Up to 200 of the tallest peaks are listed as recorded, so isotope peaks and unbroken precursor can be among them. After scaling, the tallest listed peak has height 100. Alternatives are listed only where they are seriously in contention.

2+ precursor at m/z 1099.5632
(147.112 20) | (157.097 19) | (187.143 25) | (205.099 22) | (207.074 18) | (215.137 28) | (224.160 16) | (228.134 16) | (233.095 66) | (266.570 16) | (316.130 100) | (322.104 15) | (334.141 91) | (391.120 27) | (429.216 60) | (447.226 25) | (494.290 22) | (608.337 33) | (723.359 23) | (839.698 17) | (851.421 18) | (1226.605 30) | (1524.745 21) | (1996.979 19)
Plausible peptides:
* TMTIINNAIDFIQDNYALK, 99%
Modifications: none | Mass error: +1.3 ppm | Share of listed intensity explained: 80% | Bonds covered: 10 of 18 | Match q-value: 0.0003
Annotation: 147.112 -> y1; 494.290 -> y4; 608.337 -> y5; 723.359 -> y6; 851.421 -> y7; 1226.605 -> y10; 1524.745 -> y13; 233.095 -> b2; 334.141 -> b3; 447.226 -> b4; 316.130 -> b3-H2O; 429.216 -> b4-H2O; 205.099 -> a2; 187.143 -> int(TI-CO); 215.137 -> int(TI); 228.134 -> int(IN)

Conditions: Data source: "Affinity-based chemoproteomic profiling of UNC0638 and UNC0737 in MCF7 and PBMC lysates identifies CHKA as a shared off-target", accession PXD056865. The sample is from Homo sapiens. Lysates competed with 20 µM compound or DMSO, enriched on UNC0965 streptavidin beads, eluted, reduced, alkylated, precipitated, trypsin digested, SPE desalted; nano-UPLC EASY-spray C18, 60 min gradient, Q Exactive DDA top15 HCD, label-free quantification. Conditions of this sample: strain: peripheral blood mononuclear cells; material: whole cell lysate; extract: affinity pull-down on immobilised UNC0965 (biotinylated UNC0638). Proteins were proteolysed with trypsin. Instrument used: Q Exactive. The peak lists were processed by MaxQuant, which moves fragments of known charge to their 1+ m/z.